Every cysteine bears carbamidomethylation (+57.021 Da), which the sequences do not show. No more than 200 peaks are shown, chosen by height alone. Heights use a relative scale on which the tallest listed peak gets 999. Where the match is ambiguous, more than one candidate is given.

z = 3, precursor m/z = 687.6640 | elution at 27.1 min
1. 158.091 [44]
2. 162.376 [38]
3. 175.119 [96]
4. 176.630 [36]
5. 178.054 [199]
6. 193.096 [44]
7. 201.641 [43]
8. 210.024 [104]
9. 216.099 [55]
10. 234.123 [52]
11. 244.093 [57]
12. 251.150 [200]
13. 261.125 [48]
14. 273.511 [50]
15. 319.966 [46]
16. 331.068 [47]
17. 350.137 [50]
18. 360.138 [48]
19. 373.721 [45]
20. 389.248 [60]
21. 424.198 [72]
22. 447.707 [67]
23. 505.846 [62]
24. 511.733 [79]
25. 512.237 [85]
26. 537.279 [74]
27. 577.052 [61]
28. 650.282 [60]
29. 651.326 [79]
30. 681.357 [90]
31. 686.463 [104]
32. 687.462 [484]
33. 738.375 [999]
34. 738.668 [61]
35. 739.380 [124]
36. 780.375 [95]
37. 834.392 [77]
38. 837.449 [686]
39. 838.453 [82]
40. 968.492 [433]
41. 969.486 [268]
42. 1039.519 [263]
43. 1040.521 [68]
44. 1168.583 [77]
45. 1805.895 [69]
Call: LHNTANENQAMVGYELTR
ID confidence: high, 99%
Modifications: none
Formula: C86H137N27O30S
Calculated mass: 2059.9745 Da
Precursor error: -2.1 ppm
Share of listed intensity explained: 63%
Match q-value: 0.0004
Order not fixed by the main ion series: L1-H2, N3-A5, Y14-E15, L16-T17
Peak identities: 175.119 y1, 389.248 y3, 681.357 y5, 738.375 y6, 837.449 y7, 968.492 y8, 1039.519 y9, 251.150 b2, 537.279 b5, 651.326 b6, 780.375 b7, 447.707 b8²⁺, 511.733 b9²⁺, 158.091 y1-NH3, 216.099 NT internal, 244.093 NE internal, 350.137 GYE internal, 512.237 b9²⁺ iso1, 739.380 y6 iso1, 838.453 y7 iso1, 1040.521 y9 iso1

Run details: Species sampled: Salmo salar. The study tested how diets with graded levels of black soldier fly larvae meal or paste, replacing part of the protein of a fishmeal and plant protein control diet, affect gut health, immune response and the skin mucus proteome of pre-smolt Atlantic salmon. Seven diets (two controls, three larvae meal levels, two larvae paste levels) were fed to triplicate tanks for seven weeks, and skin mucus from three fish per diet was analysed by label-free proteomics. Conditions of this sample: material: skin mucus; time: 7 weeks of feeding. The digesting enzyme was trypsin. Spectra from Q Exactive, fragmentation method HCD.